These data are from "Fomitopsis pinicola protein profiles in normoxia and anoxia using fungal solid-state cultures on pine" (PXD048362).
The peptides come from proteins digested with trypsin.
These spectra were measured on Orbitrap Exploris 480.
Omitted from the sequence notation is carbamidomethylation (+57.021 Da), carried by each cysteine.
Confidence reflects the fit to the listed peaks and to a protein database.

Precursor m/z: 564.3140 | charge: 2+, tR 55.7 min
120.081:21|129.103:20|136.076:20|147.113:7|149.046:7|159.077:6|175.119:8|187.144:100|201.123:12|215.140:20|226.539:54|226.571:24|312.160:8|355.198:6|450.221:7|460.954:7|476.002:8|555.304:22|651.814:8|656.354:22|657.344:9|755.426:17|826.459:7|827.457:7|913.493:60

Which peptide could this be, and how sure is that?
TLSAVTPWPR [firm, 99%]

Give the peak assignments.
- int. SA, 159.077
- y1, 175.119
- a2, 187.144
- int. LS, 201.123
- b2, 215.140
- b4-H2O, 355.198
- y4, 555.304
- y5, 656.354
- y6, 755.426
- y7, 826.459
- y8, 913.493

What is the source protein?
Glycoside hydrolase family 115 protein (DAEQUDRAFT_766616, A0A165PCC5, Daedalea quercina), residues 852 to 861 (shared; other genes: 1).

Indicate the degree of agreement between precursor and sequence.
The expected m/z is 564.3140, making the error 0.0 ppm.